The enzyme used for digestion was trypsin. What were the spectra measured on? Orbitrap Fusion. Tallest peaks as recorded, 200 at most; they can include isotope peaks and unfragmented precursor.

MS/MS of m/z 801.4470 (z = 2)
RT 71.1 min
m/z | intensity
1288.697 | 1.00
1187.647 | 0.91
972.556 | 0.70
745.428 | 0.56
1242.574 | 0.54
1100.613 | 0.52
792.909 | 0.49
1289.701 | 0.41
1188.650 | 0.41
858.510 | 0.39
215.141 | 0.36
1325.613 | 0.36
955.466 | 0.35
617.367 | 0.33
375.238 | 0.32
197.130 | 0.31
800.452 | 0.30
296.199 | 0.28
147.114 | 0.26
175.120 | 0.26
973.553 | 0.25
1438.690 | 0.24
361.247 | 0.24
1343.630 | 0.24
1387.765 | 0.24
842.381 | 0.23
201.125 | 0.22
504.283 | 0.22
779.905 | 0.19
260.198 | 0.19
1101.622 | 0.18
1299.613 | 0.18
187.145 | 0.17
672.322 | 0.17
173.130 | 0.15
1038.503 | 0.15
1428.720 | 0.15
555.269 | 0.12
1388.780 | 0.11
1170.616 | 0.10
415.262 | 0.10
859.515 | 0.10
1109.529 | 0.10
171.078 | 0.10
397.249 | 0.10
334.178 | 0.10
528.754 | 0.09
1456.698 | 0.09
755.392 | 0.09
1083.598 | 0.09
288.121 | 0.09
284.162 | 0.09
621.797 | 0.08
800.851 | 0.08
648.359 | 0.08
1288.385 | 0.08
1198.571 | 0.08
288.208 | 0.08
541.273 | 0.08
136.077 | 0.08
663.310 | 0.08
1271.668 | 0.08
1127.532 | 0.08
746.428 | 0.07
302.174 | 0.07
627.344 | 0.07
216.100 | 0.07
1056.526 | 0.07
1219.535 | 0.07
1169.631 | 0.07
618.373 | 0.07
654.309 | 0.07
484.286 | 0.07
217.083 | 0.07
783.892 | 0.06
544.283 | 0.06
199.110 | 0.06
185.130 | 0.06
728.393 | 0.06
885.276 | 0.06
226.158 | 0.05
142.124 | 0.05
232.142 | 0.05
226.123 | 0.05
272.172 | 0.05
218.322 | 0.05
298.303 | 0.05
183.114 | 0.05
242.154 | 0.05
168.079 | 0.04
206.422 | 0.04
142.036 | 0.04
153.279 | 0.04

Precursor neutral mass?
The calculation (m/z − 1.00728) × 2 returns 1600.879 Da.

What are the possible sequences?
LTVTSQNLQLESLR
Probability: 99%

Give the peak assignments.
int TV-28 at 173.130, y1 at 175.120, int TV-18 at 183.114, a2 at 187.145, b2-18 at 197.130, int TV at 201.125, b2 at 215.141, int SQ at 216.100, int ES at 217.083, int LQ at 242.154, int TVT-18 at 284.162, y2 at 288.208, b3-18 at 296.199, int TVT at 302.174, y3 at 375.238, b4-18 at 397.249, b4 at 415.262, b5-18 at 484.286, y4 at 504.283, y5 at 617.367, y5 M+1 at 618.373, y6-17 at 728.393, y6 at 745.428, y6 M+1 at 746.428, y7 at 858.510, y7 M+1 at 859.515, y8 at 972.556, y8 M+1 at 973.553, y9-17 at 1083.598, y9 at 1100.613, y9 M+1 at 1101.622, y10-18 at 1169.631, y10-17 at 1170.616, y10 at 1187.647, y10 M+1 at 1188.650, y11-17 at 1271.668, y11 at 1288.697, y11 M+1 at 1289.701, y12 at 1387.765, y12 M+1 at 1388.780

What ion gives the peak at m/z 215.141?
The ion observed at m/z 215.141 is b2. It represents the first 2 residues (LT), charge 1+.

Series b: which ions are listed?
b2 and b4.